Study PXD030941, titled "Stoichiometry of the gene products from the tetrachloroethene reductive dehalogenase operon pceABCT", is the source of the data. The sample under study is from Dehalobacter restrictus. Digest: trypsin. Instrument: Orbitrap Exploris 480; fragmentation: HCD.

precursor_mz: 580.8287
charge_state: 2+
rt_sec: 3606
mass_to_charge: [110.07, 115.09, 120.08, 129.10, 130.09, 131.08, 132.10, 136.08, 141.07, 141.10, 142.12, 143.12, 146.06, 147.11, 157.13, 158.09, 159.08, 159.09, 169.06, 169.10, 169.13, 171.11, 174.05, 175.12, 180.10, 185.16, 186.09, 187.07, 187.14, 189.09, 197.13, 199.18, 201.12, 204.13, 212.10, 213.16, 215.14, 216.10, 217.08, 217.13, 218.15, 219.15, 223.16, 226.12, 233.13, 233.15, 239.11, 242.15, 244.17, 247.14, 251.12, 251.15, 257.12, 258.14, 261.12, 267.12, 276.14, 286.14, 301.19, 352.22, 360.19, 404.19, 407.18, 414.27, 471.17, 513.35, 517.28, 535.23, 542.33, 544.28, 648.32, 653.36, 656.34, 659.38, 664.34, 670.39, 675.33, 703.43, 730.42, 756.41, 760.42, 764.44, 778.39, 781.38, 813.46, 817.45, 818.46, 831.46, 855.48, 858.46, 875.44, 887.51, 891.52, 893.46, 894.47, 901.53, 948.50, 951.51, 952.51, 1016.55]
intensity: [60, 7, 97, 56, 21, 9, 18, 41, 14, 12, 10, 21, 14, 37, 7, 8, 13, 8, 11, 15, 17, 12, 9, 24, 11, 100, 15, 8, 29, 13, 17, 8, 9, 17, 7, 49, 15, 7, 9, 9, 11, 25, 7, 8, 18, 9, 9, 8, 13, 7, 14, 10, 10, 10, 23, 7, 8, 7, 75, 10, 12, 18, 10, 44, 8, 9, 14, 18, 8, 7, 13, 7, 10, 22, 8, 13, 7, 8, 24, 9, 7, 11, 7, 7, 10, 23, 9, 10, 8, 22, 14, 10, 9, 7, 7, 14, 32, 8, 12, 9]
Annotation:
m/z 185.16: a(2)
m/z 120.08: imm F
m/z 301.19: y(3)
m/z 129.10: y(1)-H2O
m/z 213.16: b(2)
m/z 414.27: y(4)
m/z 147.11: y(1)
m/z 948.50: y(8)
m/z 817.45: y(7)
m/z 130.09: y(1)-NH3
m/z 404.19: int FQQ
m/z 535.23: int MFQQ
m/z 204.13: y(2)
m/z 517.28: int FQQL
m/z 670.39: y(6)
m/z 407.18: int MFQ
m/z 542.33: y(5)
m/z 653.36: y(6)-NH3
Best match: LVMFQQLPGK
Reliability: firm
Modified residues: none
Elemental formula: C54H89N13O13S
Calculated mass: 1159.6424 Da
Source protein: ABC transporter substrate-binding protein (GQ588_01725, A0A857DG01)
Position in protein: 376-385
Measured neutral mass: 1159.643 Da